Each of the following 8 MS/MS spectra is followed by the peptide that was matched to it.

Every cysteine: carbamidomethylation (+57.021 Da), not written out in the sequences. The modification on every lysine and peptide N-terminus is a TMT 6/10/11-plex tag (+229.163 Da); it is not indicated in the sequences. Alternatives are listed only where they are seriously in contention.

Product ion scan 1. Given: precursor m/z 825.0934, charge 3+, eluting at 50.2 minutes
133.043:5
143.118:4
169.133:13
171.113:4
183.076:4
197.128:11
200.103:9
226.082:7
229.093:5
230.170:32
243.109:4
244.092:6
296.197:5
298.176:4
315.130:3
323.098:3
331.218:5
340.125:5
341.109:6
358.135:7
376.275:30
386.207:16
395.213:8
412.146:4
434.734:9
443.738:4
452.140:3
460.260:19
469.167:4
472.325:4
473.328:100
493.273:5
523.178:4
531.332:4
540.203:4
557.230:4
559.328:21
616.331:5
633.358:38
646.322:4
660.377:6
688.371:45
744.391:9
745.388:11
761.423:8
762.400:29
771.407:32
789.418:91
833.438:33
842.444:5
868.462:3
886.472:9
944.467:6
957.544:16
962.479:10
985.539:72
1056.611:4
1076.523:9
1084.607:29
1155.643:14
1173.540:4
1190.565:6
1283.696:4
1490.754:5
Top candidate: TEVETPVVAQNNEAECPK
Estimated confidence: secure
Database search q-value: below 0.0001
Source protein: Acinus, isoform A (Acn, Q9VJ12)
Organism: Drosophila melanogaster
Order taken from the database: none
Fragment assignments:
| m/z | ion |
|---|---|
| 133.043 | C(cam) immonium |
| 143.118 | internal VA-CO |
| 169.133 | internal PV-CO |
| 171.113 | internal VA |
| 197.128 | internal PV |
| 200.103 | internal AQ |
| 226.082 | internal NE-H2O |
| 229.093 | internal NN |
| 230.170 | tag ion |
| 243.109 | internal QN |
| 244.092 | internal NE |
| 296.197 | internal PVV |
| 298.176 | internal TPV |
| 315.130 | internal NEA |
| 331.218 | b1 |
| 340.125 | internal NNE-H2O |
| 358.135 | internal NNE |
| 376.275 | y1 |
| 460.260 | b2 |
| 473.328 | y2 |
| 531.332 | a3 |
| 559.328 | b3 |
| 616.331 | y3-NH3 |
| 633.358 | y3 |
| 660.377 | a4 |
| 688.371 | b4 |
| 744.391 | y4-H2O |
| 761.423 | a5 |
| 762.400 | y4 |
| 771.407 | b5-H2O |
| 789.418 | b5 |
| 833.438 | y5 |
| 868.462 | b6-H2O |
| 886.472 | b6 |
| 944.467 | y6-H2O |
| 957.544 | a7 |
| 962.479 | y6 |
| 985.539 | b7 |
| 1056.611 | a8 |
| 1076.523 | y7 |
| 1084.607 | b8 |
| 1155.643 | b9 |
| 1173.540 | y8-NH3 |
| 1190.565 | y8 |
| 1283.696 | b10 |

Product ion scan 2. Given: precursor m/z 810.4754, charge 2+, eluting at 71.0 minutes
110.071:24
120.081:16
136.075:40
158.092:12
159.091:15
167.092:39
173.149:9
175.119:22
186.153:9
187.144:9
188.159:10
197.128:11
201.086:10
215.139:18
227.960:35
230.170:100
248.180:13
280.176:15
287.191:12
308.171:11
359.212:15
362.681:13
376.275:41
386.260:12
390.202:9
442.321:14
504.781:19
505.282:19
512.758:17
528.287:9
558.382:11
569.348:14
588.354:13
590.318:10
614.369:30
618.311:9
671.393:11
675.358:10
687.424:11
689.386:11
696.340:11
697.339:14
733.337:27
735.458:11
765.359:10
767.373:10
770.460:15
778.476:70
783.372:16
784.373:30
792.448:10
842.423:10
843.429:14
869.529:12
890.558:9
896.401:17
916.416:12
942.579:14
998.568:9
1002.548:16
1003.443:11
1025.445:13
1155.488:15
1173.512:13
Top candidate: GVIDGVVEM(+15.99)VK
Estimated confidence: probable
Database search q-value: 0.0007
Order taken from the database: I3-D4, M9-V10
Fragment assignments:
| m/z | ion |
|---|---|
| 230.170 | tag ion |
| 287.191 | b1 |
| 376.275 | y1 |
| 386.260 | b2 |
| 558.382 | y3-CH4SO |
| 614.369 | b4 |
| 671.393 | b5 |
| 687.424 | y4-CH4SO |
| 770.460 | b6 |
| 778.476 | prec-CH4SO 2+ |
| 869.529 | b7 |
| 942.579 | y7-CH4SO |
| 998.568 | b8 |

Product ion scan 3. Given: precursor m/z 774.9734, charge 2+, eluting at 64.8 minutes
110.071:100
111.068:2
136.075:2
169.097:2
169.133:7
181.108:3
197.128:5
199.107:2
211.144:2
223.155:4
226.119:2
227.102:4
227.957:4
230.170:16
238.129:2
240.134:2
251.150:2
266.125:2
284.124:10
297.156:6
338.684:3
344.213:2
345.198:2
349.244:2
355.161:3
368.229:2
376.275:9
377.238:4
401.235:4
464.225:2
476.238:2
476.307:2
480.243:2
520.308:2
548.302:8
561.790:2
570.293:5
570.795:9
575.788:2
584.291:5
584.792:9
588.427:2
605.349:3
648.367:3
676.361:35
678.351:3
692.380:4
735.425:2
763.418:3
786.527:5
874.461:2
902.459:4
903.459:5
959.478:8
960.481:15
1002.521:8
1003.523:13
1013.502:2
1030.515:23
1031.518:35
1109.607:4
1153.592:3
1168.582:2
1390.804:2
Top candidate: FVESAPTIVK
Estimated confidence: probable
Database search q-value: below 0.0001
Source protein: GM03767p (mRpL12, Q9VSR5)
Organism: Drosophila melanogaster
Order taken from the database: P6-T7, I8-V9
Fragment assignments:
| m/z | ion |
|---|---|
| 230.170 | tag ion |
| 349.244 | a1 |
| 376.275 | y1 |
| 377.238 | b1 |
| 476.307 | b2 |
| 588.427 | y3 |
| 605.349 | b3 |
| 692.380 | b4 |
| 735.425 | a5 |
| 763.418 | b5 |
| 786.527 | y5 |

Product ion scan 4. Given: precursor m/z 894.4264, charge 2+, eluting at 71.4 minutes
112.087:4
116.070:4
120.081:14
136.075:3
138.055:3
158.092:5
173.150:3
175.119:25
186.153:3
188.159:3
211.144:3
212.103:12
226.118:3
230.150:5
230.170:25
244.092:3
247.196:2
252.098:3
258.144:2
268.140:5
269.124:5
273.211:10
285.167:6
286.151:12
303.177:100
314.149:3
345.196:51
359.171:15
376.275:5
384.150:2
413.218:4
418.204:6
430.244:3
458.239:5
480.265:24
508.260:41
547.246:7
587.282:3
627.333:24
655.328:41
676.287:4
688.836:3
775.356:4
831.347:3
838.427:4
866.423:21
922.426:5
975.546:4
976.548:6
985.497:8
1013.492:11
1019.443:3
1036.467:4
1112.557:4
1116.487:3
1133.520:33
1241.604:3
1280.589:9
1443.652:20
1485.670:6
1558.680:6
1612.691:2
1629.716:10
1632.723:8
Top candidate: DYFPNFVEEDQR
Estimated confidence: secure
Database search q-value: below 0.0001
Order taken from the database: none
Fragment assignments:
| m/z | ion |
|---|---|
| 112.087 | R-NH3 immonium |
| 120.081 | F immonium |
| 136.075 | Y immonium |
| 158.092 | y1-NH3 |
| 175.119 | y1 |
| 212.103 | internal PN |
| 230.170 | tag ion |
| 244.092 | internal DQ |
| 285.167 | y2-H2O |
| 286.151 | y2-NH3 |
| 303.177 | y2 |
| 345.196 | b1 |
| 359.171 | internal FPN |
| 418.204 | y3 |
| 458.239 | internal PNFV |
| 480.265 | a2 |
| 508.260 | b2 |
| 547.246 | y4 |
| 587.282 | internal PNFVE |
| 627.333 | a3 |
| 655.328 | b3 |
| 676.287 | y5 |
| 775.356 | y6 |
| 838.427 | a5 |
| 866.423 | b5 |
| 922.426 | y7 |
| 985.497 | a6 |
| 1013.492 | b6 |
| 1019.443 | y8-NH3 |
| 1036.467 | y8 |
| 1112.557 | b7 |
| 1116.487 | y9-NH3 |
| 1133.520 | y9 |
| 1241.604 | b8 |
| 1280.589 | y10 |
| 1443.652 | y11 |
| 1485.670 | b10 |

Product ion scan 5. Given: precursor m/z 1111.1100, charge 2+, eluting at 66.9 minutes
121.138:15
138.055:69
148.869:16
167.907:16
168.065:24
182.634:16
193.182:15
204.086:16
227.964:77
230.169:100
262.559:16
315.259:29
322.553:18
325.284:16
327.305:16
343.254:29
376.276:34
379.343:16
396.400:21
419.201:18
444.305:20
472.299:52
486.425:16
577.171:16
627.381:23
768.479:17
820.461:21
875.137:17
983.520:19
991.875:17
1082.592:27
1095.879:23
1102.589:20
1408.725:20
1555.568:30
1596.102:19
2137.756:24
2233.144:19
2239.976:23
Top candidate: IEPNLQSQVYCNGLK
Estimated confidence: probable
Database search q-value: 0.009
Source protein: Aminopeptidase (CG5839, Q8MRN5)
Organism: Drosophila melanogaster
Order taken from the database: P3-Q8, C11-L14
Fragment assignments:
| m/z | ion |
|---|---|
| 230.169 | tag ion |
| 315.259 | a1 |
| 343.254 | b1 |
| 376.276 | y1 |
| 444.305 | a2 |
| 472.299 | b2 |
| 820.461 | y5 |
| 983.520 | y6 |
| 1082.592 | y7 |
| 1102.589 | prec-NH3 2+ |
| 1408.725 | y10-NH3 |

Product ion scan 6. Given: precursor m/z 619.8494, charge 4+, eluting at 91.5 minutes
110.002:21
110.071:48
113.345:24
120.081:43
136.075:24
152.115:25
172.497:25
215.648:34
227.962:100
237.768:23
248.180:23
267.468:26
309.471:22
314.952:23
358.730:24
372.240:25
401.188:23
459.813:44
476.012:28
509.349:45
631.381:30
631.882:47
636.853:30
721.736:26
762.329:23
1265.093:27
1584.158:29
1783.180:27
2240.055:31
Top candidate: KLAFVEDELEVAEDRVR
Estimated confidence: probable
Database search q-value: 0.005
Source protein: Tropomyosin-2 (Tm2, P09491)
Organism: Drosophila melanogaster
Order taken from the database: K1-F4, E6-D7, E8-D14, R15-R17
Fragment assignments:
| m/z | ion |
|---|---|
| 120.081 | F immonium |
| 215.648 | y3 2+ |
| 459.813 | b4 2+ |
| 509.349 | b5 2+ |
| 631.381 | b7 2+ |

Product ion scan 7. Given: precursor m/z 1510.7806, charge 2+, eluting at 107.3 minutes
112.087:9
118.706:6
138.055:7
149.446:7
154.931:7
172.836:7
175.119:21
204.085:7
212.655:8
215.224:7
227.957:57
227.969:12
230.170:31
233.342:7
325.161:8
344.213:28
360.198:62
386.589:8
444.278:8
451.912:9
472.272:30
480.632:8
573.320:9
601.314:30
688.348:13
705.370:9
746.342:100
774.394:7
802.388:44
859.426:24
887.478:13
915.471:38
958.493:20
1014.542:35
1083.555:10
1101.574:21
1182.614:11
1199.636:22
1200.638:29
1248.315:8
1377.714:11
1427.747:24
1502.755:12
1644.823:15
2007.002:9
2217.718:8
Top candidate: NQESNLVSYLTDLDQLVIPSSDANR
Estimated confidence: probable
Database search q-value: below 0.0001
Source protein: Insulator binding factor 2 (Ibf2, Q9VHG6)
Organism: Drosophila melanogaster
Order taken from the database: Y9-L10, T11-D12, L13-D14, Q15-L16, P19-D22, A23-N24
Fragment assignments:
| m/z | ion |
|---|---|
| 112.087 | R-NH3 immonium |
| 175.119 | y1 |
| 230.170 | tag ion |
| 344.213 | b1 |
| 360.198 | y3 |
| 444.278 | a2 |
| 472.272 | b2 |
| 573.320 | a3 |
| 601.314 | b3 |
| 688.348 | b4 |
| 705.370 | y13-H2O 2+ |
| 746.342 | y7 |
| 774.394 | a5 |
| 802.388 | b5 |
| 859.426 | y8 |
| 887.478 | a6 |
| 915.471 | b6 |
| 958.493 | y9 |
| 1014.542 | b7 |
| 1083.555 | b8-H2O |
| 1101.574 | b8 |
| 1182.614 | y11-NH3 |
| 1199.636 | y11 |
| 1200.638 | y11 iso1 |
| 1377.714 | b10 |
| 1427.747 | y13 |
| 2007.002 | y18 |

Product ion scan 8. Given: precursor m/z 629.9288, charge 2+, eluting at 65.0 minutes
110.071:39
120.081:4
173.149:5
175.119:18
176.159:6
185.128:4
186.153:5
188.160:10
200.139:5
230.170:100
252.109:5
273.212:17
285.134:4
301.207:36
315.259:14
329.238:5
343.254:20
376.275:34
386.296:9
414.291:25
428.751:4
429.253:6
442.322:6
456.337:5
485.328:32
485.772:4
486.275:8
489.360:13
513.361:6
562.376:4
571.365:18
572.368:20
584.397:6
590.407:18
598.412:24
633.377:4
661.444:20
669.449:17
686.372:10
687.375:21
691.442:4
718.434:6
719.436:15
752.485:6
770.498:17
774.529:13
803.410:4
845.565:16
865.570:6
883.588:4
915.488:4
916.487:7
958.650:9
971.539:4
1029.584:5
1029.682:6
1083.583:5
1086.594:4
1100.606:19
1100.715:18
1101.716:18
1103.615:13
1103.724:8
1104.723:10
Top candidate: AIALATIK
Estimated confidence: secure
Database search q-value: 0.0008
Source protein: Lethal (3) 80Fj, isoform A (l(3)80Fj, Q7PLL6)
Organism: Drosophila melanogaster
Order taken from the database: none
Fragment assignments:
| m/z | ion |
|---|---|
| 230.170 | tag ion |
| 273.212 | a1 |
| 301.207 | b1 |
| 376.275 | y1 |
| 386.296 | a2 |
| 414.291 | b2 |
| 485.328 | b3 |
| 489.360 | y2 |
| 590.407 | y3 |
| 598.412 | b4 |
| 661.444 | y4 |
| 669.449 | b5 |
| 752.485 | b6-H2O |
| 770.498 | b6 |
| 774.529 | y5 |
| 845.565 | y6 |
| 865.570 | b7-H2O |
| 883.588 | b7 |
| 958.650 | y7 |

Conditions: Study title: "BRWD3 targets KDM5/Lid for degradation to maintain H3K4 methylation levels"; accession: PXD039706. Sample: Drosophila melanogaster. Sample details: material: embryos; time: 18-24 h after egg laying; extract: anti-HA immunoprecipitation; mixed conditions: BRWD3-HA IP and Oregon-R control IP, 3 replicates each. The protein sample was treated with trypsin for digestion. For these measurements the instrument was Orbitrap Fusion and fragmentation was done by HCD.